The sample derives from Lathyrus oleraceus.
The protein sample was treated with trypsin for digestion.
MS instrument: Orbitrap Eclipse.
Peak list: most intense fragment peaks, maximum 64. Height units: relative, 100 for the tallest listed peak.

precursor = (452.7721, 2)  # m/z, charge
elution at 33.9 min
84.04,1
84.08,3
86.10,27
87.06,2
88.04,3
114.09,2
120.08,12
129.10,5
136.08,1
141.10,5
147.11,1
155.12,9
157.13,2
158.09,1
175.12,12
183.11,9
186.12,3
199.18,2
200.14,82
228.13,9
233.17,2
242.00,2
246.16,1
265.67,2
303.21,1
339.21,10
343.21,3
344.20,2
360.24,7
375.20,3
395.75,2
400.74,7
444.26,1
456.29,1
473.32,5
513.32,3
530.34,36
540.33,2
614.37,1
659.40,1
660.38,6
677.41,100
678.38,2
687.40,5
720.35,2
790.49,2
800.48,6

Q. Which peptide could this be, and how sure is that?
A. NIFGLGKR
ID confidence: confident, 99%

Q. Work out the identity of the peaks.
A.
y6	677.41
a2	200.14
y5	530.34
L/I immonium	86.10
F immonium	120.08
y1	175.12
y6^2+	339.21
b2	228.13
y3	360.24
y6-17	660.38
y4	473.32
internal GK	186.12
b3	375.20
K-17 immonium	84.08
y5-17	513.32
y3-17	343.21
a1	87.06
y7	790.49
y7^2+	395.75
y5^2+	265.67
y4-17	456.29
y1-17	158.09
parent-17^2+	444.26
y2	303.21